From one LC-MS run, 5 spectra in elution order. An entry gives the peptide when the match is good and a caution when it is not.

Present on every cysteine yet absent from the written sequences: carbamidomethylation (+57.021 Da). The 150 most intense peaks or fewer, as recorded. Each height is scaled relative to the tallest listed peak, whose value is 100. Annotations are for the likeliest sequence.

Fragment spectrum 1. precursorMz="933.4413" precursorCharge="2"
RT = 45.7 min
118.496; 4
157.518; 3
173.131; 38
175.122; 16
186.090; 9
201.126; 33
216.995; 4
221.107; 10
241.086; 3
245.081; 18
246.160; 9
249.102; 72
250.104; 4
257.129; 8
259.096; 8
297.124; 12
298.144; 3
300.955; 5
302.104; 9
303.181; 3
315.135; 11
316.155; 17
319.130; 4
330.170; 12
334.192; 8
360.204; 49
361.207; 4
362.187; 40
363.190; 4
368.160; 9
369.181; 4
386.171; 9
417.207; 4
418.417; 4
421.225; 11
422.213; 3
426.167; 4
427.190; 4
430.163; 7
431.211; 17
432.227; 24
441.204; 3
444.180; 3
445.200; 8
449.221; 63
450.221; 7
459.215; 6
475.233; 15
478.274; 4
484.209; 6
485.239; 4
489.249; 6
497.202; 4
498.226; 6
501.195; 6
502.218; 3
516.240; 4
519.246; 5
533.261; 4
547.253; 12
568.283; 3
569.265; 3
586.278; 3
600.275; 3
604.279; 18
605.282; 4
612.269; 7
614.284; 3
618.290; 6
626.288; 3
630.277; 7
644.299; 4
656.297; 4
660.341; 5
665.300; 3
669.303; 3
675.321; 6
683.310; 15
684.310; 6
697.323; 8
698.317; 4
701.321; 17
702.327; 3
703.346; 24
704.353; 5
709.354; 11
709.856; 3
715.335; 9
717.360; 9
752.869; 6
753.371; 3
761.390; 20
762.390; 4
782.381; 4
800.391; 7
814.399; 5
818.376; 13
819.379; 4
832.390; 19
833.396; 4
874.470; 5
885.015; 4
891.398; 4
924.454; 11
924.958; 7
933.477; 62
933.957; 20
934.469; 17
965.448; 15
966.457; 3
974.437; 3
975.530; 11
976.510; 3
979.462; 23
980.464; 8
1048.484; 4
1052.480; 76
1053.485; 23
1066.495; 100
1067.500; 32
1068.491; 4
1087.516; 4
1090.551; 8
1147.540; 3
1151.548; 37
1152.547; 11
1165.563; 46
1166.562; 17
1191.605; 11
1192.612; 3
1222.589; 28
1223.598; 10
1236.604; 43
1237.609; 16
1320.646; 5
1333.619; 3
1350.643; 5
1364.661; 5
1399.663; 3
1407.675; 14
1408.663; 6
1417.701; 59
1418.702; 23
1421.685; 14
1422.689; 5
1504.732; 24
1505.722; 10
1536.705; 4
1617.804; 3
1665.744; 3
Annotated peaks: no assignments
Candidate peptides: unassigned

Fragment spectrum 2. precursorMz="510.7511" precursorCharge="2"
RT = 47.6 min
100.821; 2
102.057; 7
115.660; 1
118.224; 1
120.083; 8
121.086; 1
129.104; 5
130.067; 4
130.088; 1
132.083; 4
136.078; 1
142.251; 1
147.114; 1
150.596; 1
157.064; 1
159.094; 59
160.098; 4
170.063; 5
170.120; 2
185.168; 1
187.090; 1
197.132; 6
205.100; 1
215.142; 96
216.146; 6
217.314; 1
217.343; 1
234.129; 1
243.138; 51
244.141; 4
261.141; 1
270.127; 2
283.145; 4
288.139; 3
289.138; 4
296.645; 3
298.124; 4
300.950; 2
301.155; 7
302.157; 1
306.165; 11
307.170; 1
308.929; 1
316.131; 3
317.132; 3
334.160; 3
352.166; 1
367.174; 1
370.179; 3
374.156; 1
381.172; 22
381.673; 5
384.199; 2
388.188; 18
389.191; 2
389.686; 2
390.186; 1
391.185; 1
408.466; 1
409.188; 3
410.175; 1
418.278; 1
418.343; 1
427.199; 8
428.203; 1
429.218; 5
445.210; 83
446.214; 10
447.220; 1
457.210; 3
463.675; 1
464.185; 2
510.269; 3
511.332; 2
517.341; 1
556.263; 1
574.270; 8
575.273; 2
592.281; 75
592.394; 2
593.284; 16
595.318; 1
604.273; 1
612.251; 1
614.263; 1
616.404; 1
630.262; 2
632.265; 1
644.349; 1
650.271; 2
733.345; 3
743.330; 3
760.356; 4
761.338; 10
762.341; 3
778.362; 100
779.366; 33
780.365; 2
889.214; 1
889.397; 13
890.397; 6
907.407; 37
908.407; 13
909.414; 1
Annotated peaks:
ion	m/z
imm E	102.057
imm F	120.083
imm F isotope	121.086
y1-H2O	129.104
y1-NH3	130.088
y1	147.114
imm W	159.094
imm W isotope	160.098
internal FG	205.100
a2	215.142
a2 isotope	216.146
b2	243.138
b2 isotope	244.141
y3-H2O	283.145
internal EW-CO	288.139
y6^2+	296.645
internal EW-H2O	298.124
y3	301.155
y3 isotope	302.157
internal WF-CO	306.165
internal WF-CO isotope	307.170
internal EW	316.131
internal WF	334.160
y4-H2O	370.179
y7-NH3^2+	381.172
y7-NH3^2+ isotope	381.673
y4	388.188
y4 isotope	389.191
y7^2+	389.686
y7^2+ isotope	390.186
internal WFG	391.185
y5-H2O	427.199
y5-H2O isotope	428.203
b3	429.218
y5	445.210
y5 isotope	446.214
y5 2nd isotope	447.220
y6-H2O	574.270
y6-H2O isotope	575.273
y6	592.281
y6 isotope	593.284
y7-H2O	760.356
y7-NH3	761.338
y7-NH3 isotope	762.341
y7	778.362
y7 isotope	779.366
y7 2nd isotope	780.365
y8-H2O	889.397
y8-H2O isotope	890.397
y8	907.407
y8 isotope	908.407
y8 2nd isotope	909.414
Candidate peptides:
  IEWFGSN[Ammonia-loss]GK - 0.75

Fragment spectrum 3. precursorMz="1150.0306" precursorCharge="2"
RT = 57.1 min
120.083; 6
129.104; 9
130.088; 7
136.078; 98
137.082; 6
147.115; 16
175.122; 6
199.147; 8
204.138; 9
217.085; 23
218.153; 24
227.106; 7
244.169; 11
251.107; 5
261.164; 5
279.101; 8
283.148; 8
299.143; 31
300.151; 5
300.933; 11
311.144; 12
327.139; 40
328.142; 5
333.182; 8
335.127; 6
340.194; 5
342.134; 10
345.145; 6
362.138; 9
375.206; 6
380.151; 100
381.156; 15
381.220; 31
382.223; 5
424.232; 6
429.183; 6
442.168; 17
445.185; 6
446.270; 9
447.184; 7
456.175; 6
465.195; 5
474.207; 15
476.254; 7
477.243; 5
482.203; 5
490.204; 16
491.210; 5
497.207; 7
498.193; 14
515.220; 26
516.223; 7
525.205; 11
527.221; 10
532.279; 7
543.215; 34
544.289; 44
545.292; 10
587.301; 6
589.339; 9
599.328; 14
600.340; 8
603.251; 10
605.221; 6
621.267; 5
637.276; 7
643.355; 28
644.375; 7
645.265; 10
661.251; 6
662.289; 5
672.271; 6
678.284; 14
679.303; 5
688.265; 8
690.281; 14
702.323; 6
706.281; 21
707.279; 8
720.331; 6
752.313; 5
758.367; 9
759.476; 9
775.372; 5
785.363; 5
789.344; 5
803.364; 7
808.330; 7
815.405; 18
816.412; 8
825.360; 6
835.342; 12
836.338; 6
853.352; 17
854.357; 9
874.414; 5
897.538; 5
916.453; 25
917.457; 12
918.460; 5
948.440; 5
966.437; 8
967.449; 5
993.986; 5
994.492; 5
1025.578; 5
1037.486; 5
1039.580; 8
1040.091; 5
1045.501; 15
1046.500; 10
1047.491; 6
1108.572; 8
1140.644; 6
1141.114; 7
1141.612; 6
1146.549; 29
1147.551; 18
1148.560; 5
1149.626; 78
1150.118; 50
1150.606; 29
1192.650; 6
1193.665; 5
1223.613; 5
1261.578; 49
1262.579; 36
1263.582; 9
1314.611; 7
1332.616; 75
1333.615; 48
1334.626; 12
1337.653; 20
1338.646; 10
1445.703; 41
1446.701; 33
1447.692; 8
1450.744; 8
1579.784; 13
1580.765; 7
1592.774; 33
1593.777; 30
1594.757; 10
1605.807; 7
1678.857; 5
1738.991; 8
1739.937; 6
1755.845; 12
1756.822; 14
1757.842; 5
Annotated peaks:
ion	m/z
imm F	120.083
y1-H2O	129.104
y1-NH3	130.088
imm Y	136.078
imm Y isotope	137.082
y1	147.115
b2	217.085
y2	218.153
internal DY-CO	251.107
internal FL	261.164
internal DY	279.101
internal YF-CO	283.148
internal YY-CO	299.143
internal YF	311.144
internal YY	327.139
internal YY isotope	328.142
b3-H2O	362.138
b3	380.151
b3 isotope	381.156
y3	381.220
y3 isotope	382.223
internal YFL	424.232
internal DYY	442.168
internal YYF	474.207
internal YYY	490.204
internal YYY isotope	491.210
a4	515.220
a4 isotope	516.223
b4-H2O	525.205
b4	543.215
y4	544.289
y4 isotope	545.292
internal YYYF	637.276
y5	643.355
a5	678.284
b5	706.281
b5 isotope	707.279
y7	815.405
y7 isotope	816.412
a6	825.360
b6-H2O	835.342
b6-H2O isotope	836.338
b6	853.352
b6 isotope	854.357
y8	916.453
y8 isotope	917.457
y8 2nd isotope	918.460
b7	966.437
b8	1037.486
y9	1045.501
y9 isotope	1046.500
y10	1146.549
y10 isotope	1147.551
y10 2nd isotope	1148.560
y11	1261.578
y11 isotope	1262.579
y11 2nd isotope	1263.582
y12-H2O	1314.611
y12	1332.616
y12 isotope	1333.615
y12 2nd isotope	1334.626
y13	1445.703
y13 isotope	1446.701
y13 2nd isotope	1447.692
y14	1592.774
y14 isotope	1593.777
y15	1755.845
Candidate peptides:
  TDYYYFLADTETGDVYYAK picked at isotope +1 - 0.99
Modified residues: none
Bonds covered: 16 of 18
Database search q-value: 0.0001

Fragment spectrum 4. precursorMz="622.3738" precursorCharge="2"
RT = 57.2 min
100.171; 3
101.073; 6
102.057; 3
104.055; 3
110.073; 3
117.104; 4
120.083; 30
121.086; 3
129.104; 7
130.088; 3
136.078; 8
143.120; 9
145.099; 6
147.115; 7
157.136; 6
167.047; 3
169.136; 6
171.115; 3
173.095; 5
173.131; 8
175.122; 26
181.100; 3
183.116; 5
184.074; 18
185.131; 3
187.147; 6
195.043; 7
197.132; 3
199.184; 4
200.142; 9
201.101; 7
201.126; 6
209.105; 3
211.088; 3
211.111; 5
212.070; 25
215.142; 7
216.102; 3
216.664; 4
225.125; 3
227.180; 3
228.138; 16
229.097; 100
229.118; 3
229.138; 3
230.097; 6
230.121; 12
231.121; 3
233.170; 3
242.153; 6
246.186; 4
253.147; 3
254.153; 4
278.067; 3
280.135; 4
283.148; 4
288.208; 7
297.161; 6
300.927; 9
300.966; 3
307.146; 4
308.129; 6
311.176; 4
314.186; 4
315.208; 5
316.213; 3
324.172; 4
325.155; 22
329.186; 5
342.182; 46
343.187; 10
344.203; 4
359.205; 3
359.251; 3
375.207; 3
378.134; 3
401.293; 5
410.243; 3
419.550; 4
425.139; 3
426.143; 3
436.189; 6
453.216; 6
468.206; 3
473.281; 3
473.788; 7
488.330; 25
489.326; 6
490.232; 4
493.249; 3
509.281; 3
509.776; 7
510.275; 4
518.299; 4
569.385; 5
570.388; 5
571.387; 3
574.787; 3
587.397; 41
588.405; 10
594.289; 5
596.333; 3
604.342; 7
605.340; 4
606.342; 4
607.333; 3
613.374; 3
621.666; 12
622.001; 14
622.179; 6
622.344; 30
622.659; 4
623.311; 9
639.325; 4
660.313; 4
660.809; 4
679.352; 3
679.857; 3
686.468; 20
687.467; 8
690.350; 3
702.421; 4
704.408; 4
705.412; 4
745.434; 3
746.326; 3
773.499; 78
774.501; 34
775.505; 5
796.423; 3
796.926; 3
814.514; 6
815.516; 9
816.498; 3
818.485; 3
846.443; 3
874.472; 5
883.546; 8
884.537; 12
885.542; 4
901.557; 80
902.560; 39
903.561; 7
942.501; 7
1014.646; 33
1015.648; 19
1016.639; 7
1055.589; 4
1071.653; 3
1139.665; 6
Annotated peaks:
ion	m/z
imm Q	101.073
internal SL-CO	173.131
y1	175.122
internal SL-H2O	183.116
internal LL-CO	199.184
internal NL-CO	200.142
a2	201.101
internal SL	201.126
b2-H2O	211.088
b2-NH3	212.070
internal QS	216.102
internal LL	227.180
internal NL	228.138
b2	229.097
internal LQ	242.153
y2	288.208
internal LQS-H2O	311.176
a3	314.186
b3-H2O	324.172
b3-NH3	325.155
internal LQS	329.186
b3	342.182
b3 isotope	343.187
y3	401.293
b4-NH3	453.216
y4	488.330
y5-H2O	569.385
y5-H2O isotope	570.388
y5-H2O 2nd isotope	571.387
y5	587.397
y5 isotope	588.405
b6-NH3	639.325
y6	686.468
y6 isotope	687.467
y7	773.499
y7 isotope	774.501
y7 2nd isotope	775.505
y8-H2O	883.546
y8-NH3	884.537
y8-NH3 isotope	885.542
y8	901.557
y8 isotope	902.560
y8 2nd isotope	903.561
y9	1014.646
y9 isotope	1015.648
Candidate peptides:
  NNLQSVVSLLR picked at isotope +1 - 0.99
Modified residues: none
Bonds covered: 9 of 10
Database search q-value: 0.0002

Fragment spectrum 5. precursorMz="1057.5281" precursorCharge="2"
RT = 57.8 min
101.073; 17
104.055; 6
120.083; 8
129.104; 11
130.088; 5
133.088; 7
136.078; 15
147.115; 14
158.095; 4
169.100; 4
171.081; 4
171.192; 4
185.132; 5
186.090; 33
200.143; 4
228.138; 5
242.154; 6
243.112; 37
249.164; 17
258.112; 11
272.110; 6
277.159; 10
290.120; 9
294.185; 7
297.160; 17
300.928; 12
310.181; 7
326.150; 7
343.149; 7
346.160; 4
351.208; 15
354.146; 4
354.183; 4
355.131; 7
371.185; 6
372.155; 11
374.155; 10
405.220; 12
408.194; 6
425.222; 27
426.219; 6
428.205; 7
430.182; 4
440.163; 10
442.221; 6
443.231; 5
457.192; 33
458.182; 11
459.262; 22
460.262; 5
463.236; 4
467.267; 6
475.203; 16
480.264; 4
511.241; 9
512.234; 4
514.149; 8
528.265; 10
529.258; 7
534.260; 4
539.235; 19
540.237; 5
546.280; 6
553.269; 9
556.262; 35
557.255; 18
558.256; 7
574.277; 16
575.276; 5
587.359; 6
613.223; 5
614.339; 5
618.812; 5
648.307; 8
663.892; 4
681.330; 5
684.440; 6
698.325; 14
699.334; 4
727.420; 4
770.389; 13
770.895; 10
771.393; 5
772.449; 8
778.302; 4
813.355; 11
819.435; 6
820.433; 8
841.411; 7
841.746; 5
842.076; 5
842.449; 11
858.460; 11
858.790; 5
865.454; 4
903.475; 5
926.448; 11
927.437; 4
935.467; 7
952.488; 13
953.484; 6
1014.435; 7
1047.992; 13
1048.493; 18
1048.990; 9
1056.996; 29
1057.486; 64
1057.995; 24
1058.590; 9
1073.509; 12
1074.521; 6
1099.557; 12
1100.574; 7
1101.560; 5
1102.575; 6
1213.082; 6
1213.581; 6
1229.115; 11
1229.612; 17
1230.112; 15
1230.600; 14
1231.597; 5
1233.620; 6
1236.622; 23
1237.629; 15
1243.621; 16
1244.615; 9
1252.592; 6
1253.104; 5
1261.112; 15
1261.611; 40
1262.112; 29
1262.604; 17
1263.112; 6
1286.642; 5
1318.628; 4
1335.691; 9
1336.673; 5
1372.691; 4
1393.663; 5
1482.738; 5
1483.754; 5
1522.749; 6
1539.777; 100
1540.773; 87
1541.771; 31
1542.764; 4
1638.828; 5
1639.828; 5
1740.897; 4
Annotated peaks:
ion	m/z
imm Q	101.073
imm M	104.055
imm F	120.083
y1-H2O	129.104
y1-NH3	130.088
imm Y	136.078
y1	147.115
a2	158.095
b2	186.090
b3	243.112
internal GMT-H2O	272.110
internal GMT	290.120
internal PAQ	297.160
y2	310.181
a4	346.160
internal PAQG	354.183
b4	374.155
b5-H2O	457.192
b5-NH3	458.182
internal PAQGL	467.267
b5	475.203
a6	546.280
b6-H2O	556.262
b6-NH3	557.255
b6-NH3 isotope	558.256
b6	574.277
b6 isotope	575.276
internal PAQGLF	614.339
y5	698.325
y5 isotope	699.334
y13^2+	770.389
y13^2+ isotope	770.895
y13^2+ 2nd isotope	771.393
y6	813.355
y7	926.448
b10	927.437
y8	1073.509
y8 isotope	1074.521
y10	1243.621
y10 isotope	1244.615
y13-NH3	1522.749
y13	1539.777
y13 isotope	1540.773
y13 2nd isotope	1541.771
y13 3rd isotope	1542.764
y14	1638.828
y14 isotope	1639.828
Candidate peptides:
  NAGMTVPAQGLFLDCVEYK picked at isotope +1 - 0.99
Modified residues: only the fixed ones
Bonds covered: 13 of 18
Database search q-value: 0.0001
From protein: tRNA pseudouridine synthase A (truA, A0A1D2L4Q8)
Taxon: Brochothrix thermosphacta

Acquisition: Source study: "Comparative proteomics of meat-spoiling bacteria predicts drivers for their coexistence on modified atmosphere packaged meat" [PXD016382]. Sample conditions: material: bacterial cells; medium: meat simulation medium; time: exponential growth phase. Cleavage enzyme: trypsin. MS instrument: Q Exactive HF-X | fragmentation: HCD.